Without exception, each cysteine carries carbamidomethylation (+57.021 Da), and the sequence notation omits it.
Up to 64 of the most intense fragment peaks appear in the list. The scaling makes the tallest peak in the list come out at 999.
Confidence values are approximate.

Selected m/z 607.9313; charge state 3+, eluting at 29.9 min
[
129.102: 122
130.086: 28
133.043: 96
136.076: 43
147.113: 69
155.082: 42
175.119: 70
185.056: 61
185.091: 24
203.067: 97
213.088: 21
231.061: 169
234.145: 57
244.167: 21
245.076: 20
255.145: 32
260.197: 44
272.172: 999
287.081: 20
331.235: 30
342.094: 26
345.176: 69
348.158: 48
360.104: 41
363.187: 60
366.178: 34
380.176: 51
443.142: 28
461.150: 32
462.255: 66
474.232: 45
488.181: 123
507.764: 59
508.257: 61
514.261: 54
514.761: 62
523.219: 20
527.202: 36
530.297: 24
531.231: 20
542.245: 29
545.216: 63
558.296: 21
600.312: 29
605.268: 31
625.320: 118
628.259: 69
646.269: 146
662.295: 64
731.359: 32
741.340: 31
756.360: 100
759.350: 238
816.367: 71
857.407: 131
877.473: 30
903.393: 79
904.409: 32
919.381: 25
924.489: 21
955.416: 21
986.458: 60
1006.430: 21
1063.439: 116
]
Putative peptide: KEDGDTICSGPGMSDPR
Probability: 99%
Modifications: only the fixed ones | Error: +2.8 ppm | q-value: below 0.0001 | Source protein: CLIP-associating protein 2 (Clasp2, Q8BRT1) | Species: Mus musculus | Observed mass: 1820.772 Da
Peak annotations:
175.119,y1
272.172,y2
474.232,y4
605.268,y5
662.295,y6
816.367,y8
903.393,y9
545.216,b5
646.269,b6
759.350,b7
380.176,b7++
919.381,b8
1006.430,b9
1063.439,b10
255.145,y2-NH3
527.202,b5-H2O
628.259,b6-H2O
741.340,b7-H2O
523.219,b10-H2O++
345.176,a3
731.359,a7
155.082,int(GP)
185.056,int(SD-H2O)
185.091,int(DP-CO)
203.067,int(SD)
213.088,int(DP)
245.076,int(ED)
488.181,int(PGMSD)
133.043,C(cam) immonium

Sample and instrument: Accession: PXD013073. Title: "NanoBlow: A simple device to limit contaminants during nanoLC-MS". Species sampled: Mus musculus. Sample details: material: brain tryptic digest; dose: 100 ng peptide injected. The peptides result from digestion with trypsin. MS instrument: Q Exactive | fragmentation: HCD.